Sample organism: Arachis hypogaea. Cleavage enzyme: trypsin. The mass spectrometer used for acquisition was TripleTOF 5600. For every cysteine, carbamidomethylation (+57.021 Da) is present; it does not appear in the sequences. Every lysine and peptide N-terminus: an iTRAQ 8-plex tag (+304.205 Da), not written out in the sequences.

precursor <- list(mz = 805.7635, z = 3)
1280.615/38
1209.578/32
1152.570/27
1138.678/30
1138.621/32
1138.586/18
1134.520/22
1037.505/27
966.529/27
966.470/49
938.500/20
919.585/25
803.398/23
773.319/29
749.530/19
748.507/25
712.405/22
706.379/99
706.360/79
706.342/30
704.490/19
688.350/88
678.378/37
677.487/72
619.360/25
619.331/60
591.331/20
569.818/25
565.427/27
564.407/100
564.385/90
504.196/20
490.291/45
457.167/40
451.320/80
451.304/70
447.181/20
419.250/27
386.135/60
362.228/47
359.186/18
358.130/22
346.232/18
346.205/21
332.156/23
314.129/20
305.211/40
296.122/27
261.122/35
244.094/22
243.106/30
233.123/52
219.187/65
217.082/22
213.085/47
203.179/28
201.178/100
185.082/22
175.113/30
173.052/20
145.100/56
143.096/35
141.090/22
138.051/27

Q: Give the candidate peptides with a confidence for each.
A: GGAESPYADGATDGNAIIK
Match probability: 0.99

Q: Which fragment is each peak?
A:
* 244.094 = internal-ADG
* 305.211 = cleaved tag
* 362.228 = b1
* 419.250 = b2
* 451.320 = y1
* 490.291 = b3
* 564.407 = y2
* 619.331 = b4
* 677.487 = y3
* 688.350 = b5-H2O
* 706.360 = b5
* 919.585 = y6
* 966.470 = b7
* 1037.505 = b8
* 1134.520 = b9-H2O
* 1152.570 = b9
* 1209.578 = b10
* 1280.615 = b11

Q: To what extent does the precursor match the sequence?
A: theoretical_mz=805.7586; error=+6.1 ppm.

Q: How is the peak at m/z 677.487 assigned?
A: The peak at m/z 677.487 belongs to y3, i.e. the last 3 residues (IIK), charge 1+.

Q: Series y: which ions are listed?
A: y1, y2, y3 and y6.